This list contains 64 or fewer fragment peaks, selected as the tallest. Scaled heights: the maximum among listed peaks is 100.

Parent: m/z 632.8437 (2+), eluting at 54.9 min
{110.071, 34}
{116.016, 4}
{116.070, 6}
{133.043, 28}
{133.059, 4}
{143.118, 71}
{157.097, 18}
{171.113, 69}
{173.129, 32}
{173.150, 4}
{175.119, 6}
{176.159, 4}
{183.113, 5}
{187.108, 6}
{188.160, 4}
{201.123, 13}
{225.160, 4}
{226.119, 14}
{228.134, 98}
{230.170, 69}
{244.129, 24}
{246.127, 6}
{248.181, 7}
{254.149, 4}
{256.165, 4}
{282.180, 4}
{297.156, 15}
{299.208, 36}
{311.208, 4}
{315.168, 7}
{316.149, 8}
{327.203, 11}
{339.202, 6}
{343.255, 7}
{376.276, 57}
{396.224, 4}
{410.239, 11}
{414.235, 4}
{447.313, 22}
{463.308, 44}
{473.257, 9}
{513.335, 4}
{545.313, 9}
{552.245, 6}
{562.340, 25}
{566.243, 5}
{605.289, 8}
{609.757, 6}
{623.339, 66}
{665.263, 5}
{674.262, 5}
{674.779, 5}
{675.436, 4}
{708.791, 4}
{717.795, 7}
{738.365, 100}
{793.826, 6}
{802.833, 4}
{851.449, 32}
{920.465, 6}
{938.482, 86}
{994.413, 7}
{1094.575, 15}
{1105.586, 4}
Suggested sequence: AVGVSIDC[Carbamidomethyl]SK[TMT6plex]
Match probability: 99%
Modified residues: carbamidomethylation on C8 and a TMT 6/10/11-plex tag on K10; Formula: C50[13C]4H94N13[15N]O18S; Intensity explained: 76%; Organism: Bos taurus; Neutral mass: 1263.673 Da; Residues the ladder does not order: A1-V2
Peak assignments:
{110.071, 34} <unknown>
{116.016, 4} <unknown>
{116.070, 6} <unknown>
{133.043, 28} <immonium C(cam)>
{133.059, 4} <unknown>
{143.118, 71} <a(2)>
{157.097, 18} <int. VG>
{171.113, 69} <b(2)>
{173.129, 32} <int. SI-28>
{173.150, 4} <unknown>
{175.119, 6} <unknown>
{176.159, 4} <unknown>
{183.113, 5} <int. SI-18>
{187.108, 6} <int. VS>
{188.160, 4} <unknown>
{201.123, 13} <int. SI>
{225.160, 4} <unknown>
{226.119, 14} <int. GVS-18>
{228.134, 98} <b(3)>
{230.170, 69} <intact tag>
{244.129, 24} <int. GVS>
{246.127, 6} <unknown>
{248.181, 7} <unknown>
{254.149, 4} <unknown>
{256.165, 4} <int. VGV>
{282.180, 4} <unknown>
{297.156, 15} <unknown>
{299.208, 36} <a(4)>
{311.208, 4} <unknown>
{315.168, 7} <unknown>
{316.149, 8} <int. SID>
{327.203, 11} <b(4)>
{339.202, 6} <unknown>
{343.255, 7} <unknown>
{376.276, 57} <y(1)>
{396.224, 4} <b(5)-18>
{410.239, 11} <unknown>
{414.235, 4} <b(5)>
{447.313, 22} <unknown>
{463.308, 44} <y(2)>
{473.257, 9} <unknown>
{513.335, 4} <unknown>
{545.313, 9} <unknown>
{552.245, 6} <unknown>
{562.340, 25} <unknown>
{566.243, 5} <unknown>
{605.289, 8} <unknown>
{609.757, 6} <unknown>
{623.339, 66} <y(3)>
{665.263, 5} <unknown>
{674.262, 5} <unknown>
{674.779, 5} <unknown>
{675.436, 4} <unknown>
{708.791, 4} <unknown>
{717.795, 7} <unknown>
{738.365, 100} <y(4)>
{793.826, 6} <unknown>
{802.833, 4} <unknown>
{851.449, 32} <y(5)>
{920.465, 6} <y(6)-18>
{938.482, 86} <y(6)>
{994.413, 7} <unknown>
{1094.575, 15} <y(8)>
{1105.586, 4} <unknown>

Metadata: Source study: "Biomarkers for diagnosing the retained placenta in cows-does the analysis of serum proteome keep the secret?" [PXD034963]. In terms of species, the sample is from Bos taurus. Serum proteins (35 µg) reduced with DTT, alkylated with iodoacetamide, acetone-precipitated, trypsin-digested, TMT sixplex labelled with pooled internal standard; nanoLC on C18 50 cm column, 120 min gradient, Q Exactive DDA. Proteolytic enzyme: trypsin. Instrument for these spectra: Q Exactive.